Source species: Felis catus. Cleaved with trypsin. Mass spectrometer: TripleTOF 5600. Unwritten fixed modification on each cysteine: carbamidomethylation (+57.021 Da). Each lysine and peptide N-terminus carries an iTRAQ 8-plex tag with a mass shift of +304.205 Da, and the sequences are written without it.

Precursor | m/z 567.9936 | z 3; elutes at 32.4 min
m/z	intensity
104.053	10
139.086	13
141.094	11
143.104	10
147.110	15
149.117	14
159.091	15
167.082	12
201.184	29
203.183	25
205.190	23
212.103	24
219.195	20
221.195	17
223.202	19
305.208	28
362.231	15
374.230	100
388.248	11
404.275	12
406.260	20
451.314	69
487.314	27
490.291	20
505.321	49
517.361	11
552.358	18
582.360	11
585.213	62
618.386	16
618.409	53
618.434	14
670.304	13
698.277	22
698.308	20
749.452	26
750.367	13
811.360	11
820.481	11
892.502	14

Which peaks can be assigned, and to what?
- y1 +K, 451.314
- y2 +M, 582.360
- b1 +T, 406.260
- b2 +V, 505.321
- b3 +L, 618.409
- b4 +M, 749.452
- b5 +A, 820.481
- b2-H2O, 487.314
- Imm-M, 104.053
- tag ion, 305.208

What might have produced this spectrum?
TVLMATAQMK
Certainty: confident
Could also be: none

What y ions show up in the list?
y1 and y2.

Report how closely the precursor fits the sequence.
With a calculated m/z of 567.9999, the error comes to -11.1 ppm.

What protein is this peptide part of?
Dedicator of cytokinesis 10 (DOCK10, A0ABI7YZS3), residues 1697 to 1706; it is shared, with other genes numbering 2.

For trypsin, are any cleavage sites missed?
None.